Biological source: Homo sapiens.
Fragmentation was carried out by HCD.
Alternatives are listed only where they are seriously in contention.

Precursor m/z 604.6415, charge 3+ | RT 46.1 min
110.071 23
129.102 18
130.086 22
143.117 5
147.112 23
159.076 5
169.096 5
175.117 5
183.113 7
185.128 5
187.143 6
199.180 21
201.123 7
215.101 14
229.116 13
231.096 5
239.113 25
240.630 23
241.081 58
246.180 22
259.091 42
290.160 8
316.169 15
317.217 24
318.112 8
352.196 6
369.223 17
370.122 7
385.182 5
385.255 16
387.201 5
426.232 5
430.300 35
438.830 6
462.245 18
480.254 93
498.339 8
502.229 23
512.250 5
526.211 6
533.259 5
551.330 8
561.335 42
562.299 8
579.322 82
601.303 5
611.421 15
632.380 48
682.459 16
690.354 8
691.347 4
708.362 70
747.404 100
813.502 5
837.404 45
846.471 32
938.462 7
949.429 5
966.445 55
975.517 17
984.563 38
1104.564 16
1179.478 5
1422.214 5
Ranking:
1) HTLQVEEEVDAMLAVK [confident]
Formula: C78H130N20O27S | Explained intensity: 80% | Source protein: Synaptotagmin-1 (SYT1, P21579) | Organism: Homo sapiens | Precursor neutral mass: 1810.903 Da
Peaks accounted for:
mz,ion
147.112,y1+
246.180,y2+
317.217,y3+
430.300,y4+
561.335,y5+
632.380,y6+
747.404,y7+
846.471,y8+
975.517,y9+
1104.564,y10+
239.113,b2+
352.196,b3+
480.254,b4+
240.630,b4++
579.322,b5+
708.362,b6+
837.404,b7+
966.445,b8+
533.259,b9++
129.102,y1-H2O+
130.086,y1-NH3+
462.245,b4-H2O+
562.299,b5-NH3+
690.354,b6-H2O+
949.429,b8-NH3+
551.330,a5+
185.128,internal LA
201.123,internal VE-CO
215.101,internal VD
229.116,internal VE
231.096,internal EE-CO
241.081,internal EE-H2O
259.091,internal EE
316.169,internal AML
318.112,internal DAM
387.201,internal AMLA
110.071,H immonium